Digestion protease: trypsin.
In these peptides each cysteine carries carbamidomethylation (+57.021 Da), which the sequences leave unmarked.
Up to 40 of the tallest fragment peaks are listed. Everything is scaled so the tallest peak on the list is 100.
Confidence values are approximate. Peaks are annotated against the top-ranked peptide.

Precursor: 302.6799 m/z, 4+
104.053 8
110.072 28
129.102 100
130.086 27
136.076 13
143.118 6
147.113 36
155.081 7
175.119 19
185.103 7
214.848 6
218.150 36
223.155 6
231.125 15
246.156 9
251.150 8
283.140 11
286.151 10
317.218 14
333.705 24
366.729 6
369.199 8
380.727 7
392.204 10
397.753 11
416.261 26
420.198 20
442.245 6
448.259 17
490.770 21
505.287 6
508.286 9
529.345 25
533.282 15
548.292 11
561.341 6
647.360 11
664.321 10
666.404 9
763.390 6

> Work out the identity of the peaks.
mz,ion
104.053,imm(M)
110.072,imm(H)
129.102,y1-H2O
130.086,y1-NH3
147.113,y1
218.150,y2
283.140,int. PGQ
317.218,y3
380.727,b7^2
420.198,int. PGQH
442.245,y8^2
448.259,y4
490.770,y9^2
533.282,int. PGQHI
561.341,y5
647.360,b6
664.321,int. PGQHIM

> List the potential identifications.
VKPGQHIMVAK (confident, 99%)